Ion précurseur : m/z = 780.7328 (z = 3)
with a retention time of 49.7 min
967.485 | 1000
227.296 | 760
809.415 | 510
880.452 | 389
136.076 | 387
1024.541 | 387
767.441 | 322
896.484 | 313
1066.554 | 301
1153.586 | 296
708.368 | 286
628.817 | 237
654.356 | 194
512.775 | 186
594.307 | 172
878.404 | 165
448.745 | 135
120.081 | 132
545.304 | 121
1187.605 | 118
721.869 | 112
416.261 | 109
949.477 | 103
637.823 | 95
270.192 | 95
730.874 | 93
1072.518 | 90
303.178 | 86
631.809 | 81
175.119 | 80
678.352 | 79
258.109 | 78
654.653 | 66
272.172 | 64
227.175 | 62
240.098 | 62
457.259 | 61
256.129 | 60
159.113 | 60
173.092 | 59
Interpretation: LRPTGEIEQYSVSATYELQR
Match confidence: 0.99
Error: +0.4 ppm
Backbone bonds with an ion: 15 of 19
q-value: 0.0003
Measured neutral mass: 2339.177 Da
Specificity: one end was not made by the enzyme
Ion assignments:
| m/z | ion |
|---|---|
| 175.12 | y1 |
| 303.18 | y2 |
| 416.26 | y3 |
| 545.30 | y4 |
| 708.37 | y5 |
| 809.42 | y6 |
| 880.45 | y7 |
| 967.49 | y8 |
| 1066.55 | y9 |
| 1153.59 | y10 |
| 270.19 | b2 |
| 654.36 | b6 |
| 767.44 | b7 |
| 896.48 | b8 |
| 448.75 | b8^2+ |
| 1024.54 | b9 |
| 512.78 | b9^2+ |
| 1187.61 | b10 |
| 594.31 | b10^2+ |
| 637.82 | b11^2+ |
| 730.87 | b13^2+ |
| 949.48 | y8-H2O |
| 628.82 | b11-H2O^2+ |
| 678.35 | b12-H2O^2+ |
| 721.87 | b13-H2O^2+ |
| 173.09 | internal-AT |
| 240.10 | internal-EQ-H2O |
| 256.13 | internal-PTG |
| 258.11 | internal-EQ |
| 136.08 | imm Y |

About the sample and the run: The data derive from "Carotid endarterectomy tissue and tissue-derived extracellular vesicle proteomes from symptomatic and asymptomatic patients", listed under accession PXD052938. Organism of origin: Homo sapiens. Cleaved with trypsin. Tandem mass spectra were obtained on Orbitrap Exploris 480 by means of HCD fragmentation.